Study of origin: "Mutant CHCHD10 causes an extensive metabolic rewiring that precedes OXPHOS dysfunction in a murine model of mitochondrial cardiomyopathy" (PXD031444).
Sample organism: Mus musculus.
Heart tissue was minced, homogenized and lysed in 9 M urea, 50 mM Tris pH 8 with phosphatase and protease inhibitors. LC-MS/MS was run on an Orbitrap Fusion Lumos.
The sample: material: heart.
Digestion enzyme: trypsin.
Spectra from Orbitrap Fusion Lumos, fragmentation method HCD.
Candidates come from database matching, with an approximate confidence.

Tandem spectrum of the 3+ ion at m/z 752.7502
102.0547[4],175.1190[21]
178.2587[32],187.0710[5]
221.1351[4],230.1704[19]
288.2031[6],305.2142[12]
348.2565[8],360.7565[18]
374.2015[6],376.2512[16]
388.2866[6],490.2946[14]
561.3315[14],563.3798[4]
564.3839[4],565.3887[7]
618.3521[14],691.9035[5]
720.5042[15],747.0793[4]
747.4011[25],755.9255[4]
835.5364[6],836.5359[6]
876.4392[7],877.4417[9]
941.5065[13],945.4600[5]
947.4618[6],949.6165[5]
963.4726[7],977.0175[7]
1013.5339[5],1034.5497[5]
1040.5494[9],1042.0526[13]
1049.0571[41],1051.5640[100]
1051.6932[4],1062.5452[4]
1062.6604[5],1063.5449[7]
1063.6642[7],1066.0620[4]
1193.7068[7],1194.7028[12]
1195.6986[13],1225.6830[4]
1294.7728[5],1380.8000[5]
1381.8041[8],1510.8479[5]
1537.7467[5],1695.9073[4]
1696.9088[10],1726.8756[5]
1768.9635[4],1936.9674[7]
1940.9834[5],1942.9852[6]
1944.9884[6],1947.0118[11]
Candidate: [+304.2071]-ANAGEESVMNLDK[+304.2071]LR at M+1 (prob. 90%)
PTMs: a TMTpro tag on the N-terminus and a TMTpro tag on K13
Formula: C83[13C]14H165N23[15N]4O31S
Theoretical neutral mass: 2254.2237 Da
Bonds covered: 13 of 14
Protein: Succinate dehydrogenase [ubiquinone] flavoprotein subunit, mitochondrial (Sdha, Q8K2B3)
Protein positions: 486-500
Organism: Mus musculus
Precursor neutral mass: 2255.229 Da (M+1 peak)
Order not fixed by the main ion series: N10-L11
Fragment matches: {"175.12": "y(1)", "288.20": "y(2)", "720.50": "y(3)", "360.76": "y(3)(2+)", "835.54": "y(4)", "1062.66": "y(6)", "1193.71": "y(7)", "376.25": "b(1)", "490.29": "b(2)", "561.33": "b(3)", "618.35": "b(4)", "747.40": "b(5)", "876.44": "b(6)", "963.47": "b(7)", "1062.55": "b(8)", "945.46": "b(7)-H2O", "348.26": "a(1)", "1034.55": "a(8)", "102.05": "imm(E)", "305.21": "intact tag", "836.54": "y(4) iso1", "877.44": "b(6) iso1", "1063.54": "b(8) iso1", "1063.66": "y(6) iso1", "1194.70": "y(7) iso1", "1195.70": "y(7) iso2"}